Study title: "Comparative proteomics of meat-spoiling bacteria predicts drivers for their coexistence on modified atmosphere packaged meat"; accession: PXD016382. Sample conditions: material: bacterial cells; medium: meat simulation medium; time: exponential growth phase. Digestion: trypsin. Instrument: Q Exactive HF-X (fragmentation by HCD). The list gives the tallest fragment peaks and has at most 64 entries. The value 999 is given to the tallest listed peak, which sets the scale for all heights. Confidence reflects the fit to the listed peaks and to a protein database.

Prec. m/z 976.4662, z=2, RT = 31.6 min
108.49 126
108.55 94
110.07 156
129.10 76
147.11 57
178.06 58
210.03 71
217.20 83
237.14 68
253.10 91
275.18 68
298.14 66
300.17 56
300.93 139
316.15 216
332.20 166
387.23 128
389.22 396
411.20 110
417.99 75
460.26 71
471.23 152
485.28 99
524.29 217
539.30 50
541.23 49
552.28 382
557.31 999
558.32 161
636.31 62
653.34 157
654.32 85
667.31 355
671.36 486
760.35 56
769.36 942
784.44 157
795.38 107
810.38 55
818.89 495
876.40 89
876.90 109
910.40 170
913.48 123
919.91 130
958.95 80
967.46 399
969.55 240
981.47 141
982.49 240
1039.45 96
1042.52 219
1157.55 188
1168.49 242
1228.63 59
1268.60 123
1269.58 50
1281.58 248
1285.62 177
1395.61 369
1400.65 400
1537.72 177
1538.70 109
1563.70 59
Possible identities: {"LSDVHDQDEEINPAGGQK": "99%"}
Modified residues: none | Formula: C80H126N24O33 | Calculated mass: 1950.8919 Da | Error: +13.3 ppm | Matched intensity: 79% | From protein: ABC transporter ATP-binding protein (KII88_01760, A0AB35FXX0) | Measured neutral mass: 1950.918 Da | Order taken from the database: none
Fragment assignments: 110.07: H immonium, 129.10: y1-H2O, 147.11: y1, 237.14: int VH, 253.10: int HD, 275.18: y2, 298.14: b3-H2O, 316.15: b3, 332.20: y3, 389.22: y4, 411.20: int PAGGQ, 460.26: y5, 524.29: a5, 552.28: b5, 557.31: y6, 654.32: y7-NH3, 667.31: b6, 671.36: y7, 760.35: y14-H2O²⁺, 769.36: y14²⁺, 784.44: y8, 795.38: b7, 810.38: y15-NH3²⁺, 818.89: y15²⁺, 876.40: y16²⁺, 876.90: y16²⁺ M+1, 910.40: b8, 913.48: y9, 919.91: y17²⁺, 967.46: precursor-H2O²⁺, 1039.45: b9, 1042.52: y10, 1157.55: y11, 1168.49: b10, 1268.60: y12-NH3, 1281.58: b11, 1285.62: y12, 1395.61: b12, 1400.65: y13, 1537.72: y14, 1563.70: b14